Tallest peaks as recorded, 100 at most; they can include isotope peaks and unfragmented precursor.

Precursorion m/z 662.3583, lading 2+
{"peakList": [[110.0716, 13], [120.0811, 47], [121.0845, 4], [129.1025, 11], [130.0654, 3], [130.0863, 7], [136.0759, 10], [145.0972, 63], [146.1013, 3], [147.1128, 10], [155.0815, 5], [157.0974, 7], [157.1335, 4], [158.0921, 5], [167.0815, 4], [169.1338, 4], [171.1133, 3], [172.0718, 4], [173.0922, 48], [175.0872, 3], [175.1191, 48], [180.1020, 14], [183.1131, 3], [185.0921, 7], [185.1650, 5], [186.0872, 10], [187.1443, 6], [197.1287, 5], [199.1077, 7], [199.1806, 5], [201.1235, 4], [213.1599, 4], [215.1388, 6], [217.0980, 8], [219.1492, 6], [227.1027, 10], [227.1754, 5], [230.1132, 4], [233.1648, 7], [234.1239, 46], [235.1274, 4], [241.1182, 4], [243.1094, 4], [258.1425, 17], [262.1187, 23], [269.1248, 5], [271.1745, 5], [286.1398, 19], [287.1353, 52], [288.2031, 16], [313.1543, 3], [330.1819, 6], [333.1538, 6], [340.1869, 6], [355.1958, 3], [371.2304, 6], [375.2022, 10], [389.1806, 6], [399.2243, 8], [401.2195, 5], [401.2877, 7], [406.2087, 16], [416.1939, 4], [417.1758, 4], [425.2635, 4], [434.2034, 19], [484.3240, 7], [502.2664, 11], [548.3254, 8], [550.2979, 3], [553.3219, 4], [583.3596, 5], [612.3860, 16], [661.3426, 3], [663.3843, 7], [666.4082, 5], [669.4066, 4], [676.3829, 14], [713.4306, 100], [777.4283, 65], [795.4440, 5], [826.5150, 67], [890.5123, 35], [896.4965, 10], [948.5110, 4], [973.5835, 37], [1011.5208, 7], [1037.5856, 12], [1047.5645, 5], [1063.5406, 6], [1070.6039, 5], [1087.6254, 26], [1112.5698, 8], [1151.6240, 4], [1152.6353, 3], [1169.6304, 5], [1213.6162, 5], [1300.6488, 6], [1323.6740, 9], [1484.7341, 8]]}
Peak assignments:
y6-CH4SO: 713.4306
y7-CH4SO: 826.5150
y6: 777.4283
a2: 145.0972
b3: 287.1353
b2: 173.0922
y1: 175.1191
Imm-F: 120.0811
y8-CH4SO: 973.5835
y7: 890.5123
y9-CH4SO: 1087.6254
b4: 434.2034
a4: 406.2087
y5-CH4SO: 612.3860
y2: 288.2031
y5: 676.3829
y8: 1037.5856
internal-QM[Oxidation]LL: 502.2664
internal-NFI: 375.2022
y4: 548.3254
y4-CH4SO: 484.3240
y3: 401.2877
y5-NH3++: 330.1819
internal-ANF: 333.1538
y2-NH3: 271.1745
b2-H2O: 155.0815
y1-NH3: 158.0921
b3-H2O: 269.1248
b4-NH3: 417.1758
Imm-F 13C: 121.0845
y9: 1151.6240
b4-H2O: 416.1939
y9 13C: 1152.6353
a2 13C: 146.1013
Putative IDs: {"TANFITQM[Oxidation]LLR": "99%"}
Modifications: oxidation on M8
Chemical formula: C58H98N16O17S
Calculated mass: 1322.7017 Da
Matched intensity: 62%
From protein: Dolichol-phosphate mannosyltransferase subunit 1 (LOC118277127, A0A2H1V4Q7)
Protein positions: 156-166
Precursor neutral mass: 1322.702 Da
Stretches of unproven order: T1-A2

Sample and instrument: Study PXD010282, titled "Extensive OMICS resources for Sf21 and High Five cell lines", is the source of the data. The study covers Spodoptera frugiperda and Trichoplusia ni. Conditions of this sample: strain: Sf21; material: cells; extract: tryptic peptides, high pH reversed-phase prefractionated; method: MaxQuant Andromeda peak list, HCD FTMS. The proteins underwent trypsin digestion. These are deconvoluted peaks, so an ion of higher charge, the precursor included, can appear at its 1+ m/z.